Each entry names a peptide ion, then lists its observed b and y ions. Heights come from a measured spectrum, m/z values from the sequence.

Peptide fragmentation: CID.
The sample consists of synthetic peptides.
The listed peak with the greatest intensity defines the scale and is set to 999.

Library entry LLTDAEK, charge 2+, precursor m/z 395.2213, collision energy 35
227.175 280 b2
328.223 20 b3
347.193 20 y3
462.219 20 y4
563.267 999 y5
676.351 60 y6

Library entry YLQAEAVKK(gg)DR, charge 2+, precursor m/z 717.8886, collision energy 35
277.155 100 b2
290.146 80 y2
380.227 20 y5++
405.213 170 b3
415.746 50 y6++
452.250 10 b8++
476.250 100 b4
480.267 40 y7++
515.786 180 y8++
532.284 649 y3
579.815 609 y9++
605.293 70 b5
630.833 30 b10++
636.357 340 y10++
660.379 999 y4
676.330 150 b6
759.447 500 y5
775.398 150 b7
830.484 799 y6
903.493 20 b8
959.527 549 y7
1030.564 689 y8
1145.631 60 b9
1158.623 210 y9
1260.658 200 b10

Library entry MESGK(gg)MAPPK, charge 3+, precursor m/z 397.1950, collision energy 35
147.113 50 y1
171.113 30 y3++
206.631 40 y4++
244.166 80 y2
261.090 190 b2
272.152 100 y5++
324.145 300 b5++
341.218 999 y3
348.122 40 b3
389.665 210 b6++
393.221 10 y6++
412.255 350 y4
421.731 50 y7++
425.183 579 b7++
465.247 440 y8++
473.710 50 b8++
522.236 100 b9++
529.769 130 y9++
543.296 200 y5
647.282 50 b5
778.322 10 b6

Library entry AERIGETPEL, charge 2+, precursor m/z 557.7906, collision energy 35
201.087 10 b2
261.145 20 y2
357.188 150 b3
358.197 799 y3
427.722 110 b8++
457.751 20 y8++
459.245 340 y4
470.272 130 b4
492.243 829 b9++
522.272 30 y9++
527.294 70 b5
588.288 10 y5
645.309 40 y6
656.336 400 b6
757.384 999 b7
758.393 350 y7
854.437 10 b8
914.494 50 y8
983.479 100 b9